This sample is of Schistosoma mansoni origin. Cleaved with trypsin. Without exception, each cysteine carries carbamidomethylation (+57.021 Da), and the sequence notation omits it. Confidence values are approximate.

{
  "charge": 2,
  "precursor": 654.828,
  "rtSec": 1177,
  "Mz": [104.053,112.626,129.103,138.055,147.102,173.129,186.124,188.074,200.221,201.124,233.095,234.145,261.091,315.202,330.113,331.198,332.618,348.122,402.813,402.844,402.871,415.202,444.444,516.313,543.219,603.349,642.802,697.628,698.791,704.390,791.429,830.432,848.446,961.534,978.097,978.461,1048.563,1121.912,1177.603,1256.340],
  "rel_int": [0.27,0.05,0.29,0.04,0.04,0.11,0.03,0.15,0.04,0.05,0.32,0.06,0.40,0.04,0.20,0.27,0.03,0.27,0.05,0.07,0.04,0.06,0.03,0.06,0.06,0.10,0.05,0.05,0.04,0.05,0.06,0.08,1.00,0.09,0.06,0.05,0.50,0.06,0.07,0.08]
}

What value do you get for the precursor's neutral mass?
Taking the proton mass 1.00728 off the m/z and then multiplying by 2 gives 1307.641 Da.

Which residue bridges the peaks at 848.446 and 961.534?
The spacing of 113.088 matches leucine or isoleucine (L/I), whose residue mass is 113.084.

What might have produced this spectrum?
MESLGSTSGKPSK (confidence 0.99)

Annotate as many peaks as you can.
104.053 imm M | 129.103 y1-H2O | 173.129 int. SL-CO | 186.124 int. GK | 201.124 int. SL | 233.095 a2 | 234.145 y2 | 261.091 b2 | 330.113 b3-H2O | 331.198 y3 | 348.122 b3 | 516.313 y5 | 603.349 y6 | 704.390 y7 | 791.429 y8 | 830.432 y9-H2O | 848.446 y9 | 961.534 y10 | 978.461 b10 | 1048.563 y11 | 1177.603 y12

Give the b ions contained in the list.
b2, b3 and b10.

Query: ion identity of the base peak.
The ion observed at m/z 848.446 is y9. It represents the last 9 residues (GSTSGKPSK), charge 1+.

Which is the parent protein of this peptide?
Peptidyl-prolyl cis-trans isomerase (Q26565), residues 139 to 151.